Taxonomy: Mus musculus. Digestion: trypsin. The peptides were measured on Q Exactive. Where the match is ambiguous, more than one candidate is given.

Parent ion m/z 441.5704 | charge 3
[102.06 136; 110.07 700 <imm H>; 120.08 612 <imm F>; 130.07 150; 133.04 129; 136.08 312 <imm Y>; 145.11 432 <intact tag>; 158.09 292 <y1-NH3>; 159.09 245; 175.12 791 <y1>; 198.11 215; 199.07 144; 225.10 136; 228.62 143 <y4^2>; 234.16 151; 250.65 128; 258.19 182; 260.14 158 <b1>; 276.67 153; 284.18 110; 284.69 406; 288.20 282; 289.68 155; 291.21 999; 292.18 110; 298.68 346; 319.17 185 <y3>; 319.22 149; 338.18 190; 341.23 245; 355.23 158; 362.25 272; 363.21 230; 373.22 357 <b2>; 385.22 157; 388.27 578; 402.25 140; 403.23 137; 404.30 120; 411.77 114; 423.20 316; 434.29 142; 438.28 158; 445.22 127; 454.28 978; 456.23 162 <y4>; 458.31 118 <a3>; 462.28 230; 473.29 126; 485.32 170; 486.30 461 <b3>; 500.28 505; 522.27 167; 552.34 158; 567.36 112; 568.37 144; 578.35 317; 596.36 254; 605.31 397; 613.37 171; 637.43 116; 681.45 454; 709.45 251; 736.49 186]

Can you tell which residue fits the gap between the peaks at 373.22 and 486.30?
The match is leucine or isoleucine (L/I): gap 113.08, residue mass 113.08.

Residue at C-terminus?
Arginine (R).

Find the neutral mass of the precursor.
1321.689 Da, i.e. (m/z − 1.00728) × 3.

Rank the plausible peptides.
{"(itraq4)-DLIYAFHGSR": "confident"}

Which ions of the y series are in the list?
y1, y3 and y4.

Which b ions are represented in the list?
b1, b2 and b3.